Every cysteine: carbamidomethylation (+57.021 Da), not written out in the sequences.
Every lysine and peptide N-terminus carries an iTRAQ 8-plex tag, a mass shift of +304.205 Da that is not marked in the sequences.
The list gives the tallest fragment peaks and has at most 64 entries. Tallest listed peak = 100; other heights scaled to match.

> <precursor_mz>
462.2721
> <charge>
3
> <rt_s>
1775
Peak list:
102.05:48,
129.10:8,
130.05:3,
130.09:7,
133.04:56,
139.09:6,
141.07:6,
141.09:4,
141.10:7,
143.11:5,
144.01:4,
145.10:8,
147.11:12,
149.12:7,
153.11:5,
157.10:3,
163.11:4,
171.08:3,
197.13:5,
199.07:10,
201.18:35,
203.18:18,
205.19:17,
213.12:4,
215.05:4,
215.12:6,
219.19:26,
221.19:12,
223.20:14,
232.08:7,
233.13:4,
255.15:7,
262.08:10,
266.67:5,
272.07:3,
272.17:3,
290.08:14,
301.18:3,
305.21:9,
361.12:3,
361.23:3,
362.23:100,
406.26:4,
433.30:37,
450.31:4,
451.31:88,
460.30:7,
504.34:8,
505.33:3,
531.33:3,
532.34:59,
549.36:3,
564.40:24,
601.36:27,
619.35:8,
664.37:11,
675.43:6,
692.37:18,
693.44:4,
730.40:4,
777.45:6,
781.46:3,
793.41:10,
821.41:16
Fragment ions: 451.31 is y1 +K, 564.40 is y2 +I, 693.44 is y3 +E, 362.23 is b1 +G, 532.34 is b3 +VA, 692.37 is b4 +C, 821.41 is b5 +E, 675.43 is y3-H2O, 433.30 is a2, 504.34 is a3, 664.37 is a4, 793.41 is a5, 232.08 is int AC, 262.08 is int CE-CO, 272.07 is int CE-H2O, 290.08 is int CE, 361.12 is int ACE, 102.05 is imm. E, 133.04 is imm. C(cam), 305.21 is tag ion
Call: GVACEIK (very strong, 98%)
Modifications: only the fixed ones
Molecular formula: C46[13C]14H105N15[15N]2O17S
Calculated monoisotopic mass: 1383.8005 Da
Matched intensity: 61%
Bonds covered: 5 of 6
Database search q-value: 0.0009
Order not shown by the fragments: V2-A3

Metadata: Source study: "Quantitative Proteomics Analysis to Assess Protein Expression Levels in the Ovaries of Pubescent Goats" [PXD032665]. Species: Capra hircus. Conditions of this sample: strain: Anhui white goat; material: ovary; itraq mix: prepubertal and pubertal ovaries. Protease: trypsin. Instrument = Q Exactive HF.